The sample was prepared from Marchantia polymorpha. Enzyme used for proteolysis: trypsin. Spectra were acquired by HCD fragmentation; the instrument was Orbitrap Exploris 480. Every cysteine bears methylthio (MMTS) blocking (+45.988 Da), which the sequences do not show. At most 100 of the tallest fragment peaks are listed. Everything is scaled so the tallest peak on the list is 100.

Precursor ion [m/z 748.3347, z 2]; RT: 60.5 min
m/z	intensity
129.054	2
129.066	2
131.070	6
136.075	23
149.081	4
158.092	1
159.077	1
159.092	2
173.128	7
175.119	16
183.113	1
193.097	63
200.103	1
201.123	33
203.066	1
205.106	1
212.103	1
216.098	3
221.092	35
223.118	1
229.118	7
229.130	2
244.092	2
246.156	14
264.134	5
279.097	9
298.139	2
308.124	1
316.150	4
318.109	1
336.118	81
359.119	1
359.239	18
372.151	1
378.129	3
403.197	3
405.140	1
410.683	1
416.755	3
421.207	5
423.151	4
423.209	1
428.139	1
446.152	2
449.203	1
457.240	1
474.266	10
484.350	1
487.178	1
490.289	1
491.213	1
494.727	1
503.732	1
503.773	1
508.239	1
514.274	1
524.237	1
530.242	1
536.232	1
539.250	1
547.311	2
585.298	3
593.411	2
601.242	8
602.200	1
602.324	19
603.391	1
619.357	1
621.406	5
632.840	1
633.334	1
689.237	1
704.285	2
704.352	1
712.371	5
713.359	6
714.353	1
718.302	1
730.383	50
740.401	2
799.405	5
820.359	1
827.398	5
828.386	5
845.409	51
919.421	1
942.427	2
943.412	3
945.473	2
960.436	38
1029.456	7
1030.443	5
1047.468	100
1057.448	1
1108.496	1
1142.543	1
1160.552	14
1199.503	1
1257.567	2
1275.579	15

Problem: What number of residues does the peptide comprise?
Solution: Peptide length = 13 residues.

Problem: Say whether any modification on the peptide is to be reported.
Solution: No, none to report.

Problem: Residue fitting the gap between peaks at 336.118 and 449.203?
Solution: Spacing 113.085 -> leucine or isoleucine (L/I), residue mass 113.084.

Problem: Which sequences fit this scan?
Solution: GYDISDDQQDIAR (0.99)

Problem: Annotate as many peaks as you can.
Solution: 136.075: imm. Y; 158.092: y1-NH3; 173.128: int IS-CO; 175.119: y1; 183.113: int IS-H2O; 193.097: a2; 201.123: int IS; 203.066: int SD; 216.098: int DQ-CO; 221.092: b2; 229.118: int DI; 229.130: y2-NH3; 244.092: int DQ; 246.156: y2; 279.097: int YD; 298.139: int DIS-H2O; 308.124: a3; 316.150: int DIS; 318.109: b3-H2O; 336.118: b3; 359.119: int DDQ; 359.239: y3; 372.151: int DQQ; 421.207: a4; 423.209: y7++; 446.152: int SDDQ; 449.203: b4; 457.240: y4-NH3; 474.266: y4; 487.178: int DDQQ; 508.239: a5; 524.237: y9++; 536.232: b5; 585.298: y5-NH3; 602.324: y5; 712.371: y6-H2O; 713.359: y6-NH3; 730.383: y6; 827.398: y7-H2O; 828.386: y7-NH3; 845.409: y7; 942.427: y8-H2O; 943.412: y8-NH3; 960.436: y8; 1029.456: y9-H2O; 1030.443: y9-NH3; 1047.468: y9; 1142.543: y10-H2O; 1160.552: y10; 1257.567: y11-H2O; 1275.579: y11

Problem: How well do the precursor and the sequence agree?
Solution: The calculated m/z is 748.3366, so the error is -2.6 ppm.